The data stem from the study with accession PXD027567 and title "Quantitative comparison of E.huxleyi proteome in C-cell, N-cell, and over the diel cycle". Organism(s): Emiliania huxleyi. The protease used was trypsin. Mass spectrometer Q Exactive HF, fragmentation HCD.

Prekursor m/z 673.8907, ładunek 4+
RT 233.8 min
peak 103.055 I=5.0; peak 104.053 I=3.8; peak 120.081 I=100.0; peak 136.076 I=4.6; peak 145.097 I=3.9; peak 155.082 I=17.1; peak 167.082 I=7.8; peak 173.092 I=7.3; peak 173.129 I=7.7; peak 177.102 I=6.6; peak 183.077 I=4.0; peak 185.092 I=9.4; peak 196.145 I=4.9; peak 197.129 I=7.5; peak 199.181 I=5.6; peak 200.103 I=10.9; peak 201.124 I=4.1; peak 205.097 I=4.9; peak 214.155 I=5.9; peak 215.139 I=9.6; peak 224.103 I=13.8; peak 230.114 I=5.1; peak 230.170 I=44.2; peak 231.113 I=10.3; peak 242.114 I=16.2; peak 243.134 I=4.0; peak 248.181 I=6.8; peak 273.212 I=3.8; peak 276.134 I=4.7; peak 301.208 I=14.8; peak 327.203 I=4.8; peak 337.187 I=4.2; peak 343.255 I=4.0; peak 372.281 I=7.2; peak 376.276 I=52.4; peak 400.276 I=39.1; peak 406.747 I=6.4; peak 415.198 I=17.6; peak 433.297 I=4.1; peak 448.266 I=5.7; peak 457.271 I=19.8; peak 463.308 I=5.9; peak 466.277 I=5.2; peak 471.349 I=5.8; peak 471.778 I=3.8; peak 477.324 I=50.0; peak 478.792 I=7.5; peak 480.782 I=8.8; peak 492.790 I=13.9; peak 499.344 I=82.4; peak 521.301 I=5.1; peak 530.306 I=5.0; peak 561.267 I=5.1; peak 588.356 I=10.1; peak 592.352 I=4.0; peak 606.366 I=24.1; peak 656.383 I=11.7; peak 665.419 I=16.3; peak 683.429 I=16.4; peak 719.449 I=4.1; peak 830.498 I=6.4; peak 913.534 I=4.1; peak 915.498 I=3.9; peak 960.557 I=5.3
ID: (+229.16)-AVVPSFTAGFAQILTPGSLETK(+229.16)
Certainty: highly likely, 90%
Modified residues: a TMT 6/10/11-plex tag on the N-terminus and a TMT 6/10/11-plex tag on K22
Formula: C119[13C]8H204N26[15N]2O35
Monoisotopic mass: 2691.5253 Da
Precursor error: +3.1 ppm
Matched intensity: 78%
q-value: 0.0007
Precursor neutral mass: 2691.534 Da
Order not shown by the fragments: P4-S5, T7-T15, P16-S18
Annotated peaks:
- 120.081: immonium F
- 499.344: b3
- 376.276: y1
- 477.324: y2
- 230.170: cleaved tag
- 400.276: b2
- 606.366: y3
- 155.082: int. PG
- 683.429: b5
- 665.419: b5-H2O
- 242.114: int. PGS
- 301.208: b1
- 224.103: int. PGS-H2O
- 200.103: int. AQ
- 588.356: y3-H2O
- 215.139: int. LT
- 185.092: int. PS
- 480.782: y7++
- 167.082: int. PS-H2O
- 173.129: int. SL-CO
- 197.129: int. VP
- 173.092: int. TA
- 372.281: a2
- 177.102: int. GF-CO
- 830.498: b6
- 471.349: a3
- 960.557: y7
- 230.114: int. TAG
- 561.267: int. PSFTAG
- 205.097: int. GF
- 276.134: int. AGF
- 913.534: b7-H2O
- 201.124: int. SL
- 719.449: y4
- 243.134: int. LE
- 145.097: int. TA-CO
- 273.212: a1
- 471.778: y7-H2O++